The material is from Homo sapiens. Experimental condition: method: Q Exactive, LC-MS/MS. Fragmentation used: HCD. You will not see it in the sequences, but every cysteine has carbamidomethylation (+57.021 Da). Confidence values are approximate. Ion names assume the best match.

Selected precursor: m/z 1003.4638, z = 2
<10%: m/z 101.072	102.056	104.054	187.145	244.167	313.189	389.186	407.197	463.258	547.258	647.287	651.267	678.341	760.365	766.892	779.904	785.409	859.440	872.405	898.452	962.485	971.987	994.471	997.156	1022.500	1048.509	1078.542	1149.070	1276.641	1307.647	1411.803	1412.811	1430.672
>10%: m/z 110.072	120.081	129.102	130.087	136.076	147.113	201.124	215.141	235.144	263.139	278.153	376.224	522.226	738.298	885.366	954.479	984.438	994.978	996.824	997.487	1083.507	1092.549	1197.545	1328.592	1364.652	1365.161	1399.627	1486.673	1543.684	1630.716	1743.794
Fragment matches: 147.113 (y1+); 278.153 (y2+); 407.197 (y3+); 522.226 (y4+); 651.267 (y5+); 738.298 (y6+); 885.366 (y7+); 984.438 (y8+); 1083.507 (y9+); 1197.545 (y10+); 1328.592 (y11+); 1399.627 (y12+); 1486.673 (y13+); 1543.684 (y14+); 1630.716 (y15+); 1743.794 (y16+); 872.405 (y16++); 263.139 (b2+); 376.224 (b3+); 463.258 (b4+); 678.341 (b7+); 1022.500 (b10+); 129.102 (y1-H2O+); 130.087 (y1-NH3+); 389.186 (y3-H2O+); 235.144 (a2+); 994.471 (prec-H2O++); 201.124 (internal-LS); 313.189 (internal-NVV); 102.056 (imm. E); 104.054 (imm. M); 120.081 (imm. F); 136.076 (imm. Y); 994.978 (prec-H2O++ M+1)
Best candidate: YVLSGSAMNVVFSEDEMK [almost certain]
Mods: none; Molecular formula: C87H136N20O30S2; Monoisotopic mass: 2004.9173 Da; Explained intensity: 79%; Protein: Carbamoyl-phosphate synthase [ammonia], mitochondrial (CPS1, P31327); Location: 1132-1149; Taxon: Homo sapiens; Residues whose order the peaks leave open: Y1-V2